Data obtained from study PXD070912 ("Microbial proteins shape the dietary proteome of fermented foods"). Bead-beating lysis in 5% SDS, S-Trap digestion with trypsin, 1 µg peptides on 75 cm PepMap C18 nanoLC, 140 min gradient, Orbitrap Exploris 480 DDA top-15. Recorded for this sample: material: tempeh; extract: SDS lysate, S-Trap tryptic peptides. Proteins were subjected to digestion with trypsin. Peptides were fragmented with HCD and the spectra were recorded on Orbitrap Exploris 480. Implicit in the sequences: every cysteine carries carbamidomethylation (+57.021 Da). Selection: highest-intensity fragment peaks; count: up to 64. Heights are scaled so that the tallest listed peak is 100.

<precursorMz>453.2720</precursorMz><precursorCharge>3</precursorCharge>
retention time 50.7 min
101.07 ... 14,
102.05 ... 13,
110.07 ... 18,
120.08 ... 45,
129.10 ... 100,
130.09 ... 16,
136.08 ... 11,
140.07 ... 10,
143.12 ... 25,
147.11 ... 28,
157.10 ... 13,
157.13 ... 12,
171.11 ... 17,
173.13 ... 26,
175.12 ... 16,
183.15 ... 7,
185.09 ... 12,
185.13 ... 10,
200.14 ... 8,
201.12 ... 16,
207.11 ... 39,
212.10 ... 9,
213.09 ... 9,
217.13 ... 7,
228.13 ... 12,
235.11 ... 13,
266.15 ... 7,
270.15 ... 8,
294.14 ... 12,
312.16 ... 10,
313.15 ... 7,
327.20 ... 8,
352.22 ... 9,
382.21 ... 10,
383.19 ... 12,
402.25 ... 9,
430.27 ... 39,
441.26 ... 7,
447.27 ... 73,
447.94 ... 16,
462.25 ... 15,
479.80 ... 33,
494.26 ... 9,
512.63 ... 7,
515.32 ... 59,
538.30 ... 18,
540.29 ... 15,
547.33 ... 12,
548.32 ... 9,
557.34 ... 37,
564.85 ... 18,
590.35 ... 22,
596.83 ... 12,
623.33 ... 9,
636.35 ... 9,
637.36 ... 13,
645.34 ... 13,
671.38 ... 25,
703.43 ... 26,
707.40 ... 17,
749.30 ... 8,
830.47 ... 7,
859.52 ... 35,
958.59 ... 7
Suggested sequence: QTVAVGVIKSVEK - almost certain, 99%
Formula: C60H108N16O19
Calculated monoisotopic mass: 1356.7977 Da
Error: -2.6 ppm
Observed mass: 1356.794 Da
Order taken from the database: Q1-T2, G6-V7, S10-E12
Ion assignments:
y1+	147.11
y4+	462.25
y5+	590.35
y6+	703.43
y6++	352.22
y8+	859.52
y8++	430.27
y9+	958.59
y9++	479.80
y10++	515.32
y11++	564.85
y1-H2O+	129.10
y1-NH3+	130.09
b2-H2O+	212.10
b2-NH3+	213.09
b3-NH3+	312.16
b4-H2O+	382.21
b4-NH3+	383.19
b6-H2O+	538.30
b7-H2O+	637.36
a1+	101.07
precursor-H2O+++	447.27
int. VA-CO	143.12
int. VG	157.10
int. VA	171.11
int. TV-CO	173.13
int. TV	201.12
int. AVG	228.13
int. VAVG	327.20
Imm-E	102.05